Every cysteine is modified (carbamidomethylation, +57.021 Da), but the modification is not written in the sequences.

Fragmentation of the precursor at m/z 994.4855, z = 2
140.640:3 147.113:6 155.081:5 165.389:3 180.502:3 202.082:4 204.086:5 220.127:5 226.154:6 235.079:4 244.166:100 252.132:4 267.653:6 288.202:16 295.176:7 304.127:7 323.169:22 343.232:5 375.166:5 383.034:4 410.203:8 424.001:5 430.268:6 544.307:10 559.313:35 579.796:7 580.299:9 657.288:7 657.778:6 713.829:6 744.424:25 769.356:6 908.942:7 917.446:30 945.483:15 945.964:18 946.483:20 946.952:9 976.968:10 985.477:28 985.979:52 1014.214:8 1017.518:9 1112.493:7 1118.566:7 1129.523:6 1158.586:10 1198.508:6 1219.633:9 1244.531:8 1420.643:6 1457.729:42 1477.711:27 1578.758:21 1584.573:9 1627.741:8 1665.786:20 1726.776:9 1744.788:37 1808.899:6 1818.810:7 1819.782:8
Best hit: PGPASTGSNTTASDSLGGSVPK
Confidence: very high, 99%
Runners-up: none found
Formula: C81H134N24O34 | Explained intensity: 66% | From protein: Ras-responsive element-binding protein 1 (RREB1, Q92766) | Protein positions: 1089-1110 | Residues whose order the peaks leave open: G7-N9, S15-L16
Assigned peaks: 147.113 [y1], 155.081 [b2], 202.082 [internal SN], 226.154 [y2-H2O], 244.166 [y2], 252.132 [b3], 295.176 [a4], 323.169 [b4], 343.232 [y3], 410.203 [b5], 430.268 [y4], 544.307 [y6], 744.424 [y8], 769.356 [b9], 908.942 [y20-NH3++], 917.446 [y20++], 945.964 [y21++], 946.483 [y10], 985.477 [p-H2O++], 985.979 [p-NH3++], 1017.518 [y11], 1112.493 [b13-NH3], 1118.566 [y12], 1129.523 [b13], 1219.633 [y13], 1244.531 [b14], 1477.711 [y16], 1578.758 [y17], 1627.741 [b19-H2O], 1665.786 [y18], 1726.776 [b20-H2O], 1744.788 [b20]

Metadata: The sample under study is from Homo sapiens. The sample: strain: NB4; material: cells; medium: RPMI-1640; method: label-free nanoLC-MS/MS, Q Exactive, Top10 HCD. The experiment used HCD for fragmentation.